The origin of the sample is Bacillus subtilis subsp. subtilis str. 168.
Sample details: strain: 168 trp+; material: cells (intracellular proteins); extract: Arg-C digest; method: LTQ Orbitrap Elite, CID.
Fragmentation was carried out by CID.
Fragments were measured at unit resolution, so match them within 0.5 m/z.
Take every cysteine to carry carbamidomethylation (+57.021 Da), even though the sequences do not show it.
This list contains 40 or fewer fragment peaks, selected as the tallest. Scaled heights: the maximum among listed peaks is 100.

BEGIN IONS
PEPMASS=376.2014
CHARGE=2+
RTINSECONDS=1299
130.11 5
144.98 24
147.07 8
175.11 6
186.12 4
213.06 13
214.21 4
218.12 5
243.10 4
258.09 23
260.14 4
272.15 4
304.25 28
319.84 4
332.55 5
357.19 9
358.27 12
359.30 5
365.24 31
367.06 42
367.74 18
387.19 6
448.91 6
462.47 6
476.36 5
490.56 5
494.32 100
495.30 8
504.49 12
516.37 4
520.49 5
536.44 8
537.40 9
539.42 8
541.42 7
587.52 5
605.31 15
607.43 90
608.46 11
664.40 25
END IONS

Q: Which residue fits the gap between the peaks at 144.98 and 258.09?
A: The residue mass of leucine or isoleucine (L/I) is 113.08, which matches the gap of 113.11.

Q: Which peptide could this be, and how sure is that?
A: SGLEFAK
Posterior probability: 99%

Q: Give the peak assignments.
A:
y1-NH3	130.11
b2	144.98
y1	147.07
y2	218.12
b3	258.09
y5++	304.25
y3	365.24
parent-H2O++	367.06
b4	387.19
y4-H2O	476.36
y4	494.32
y4 isotope	495.30
b5-H2O	516.37
b6	605.31
y5	607.43
y5 isotope	608.46
y6	664.40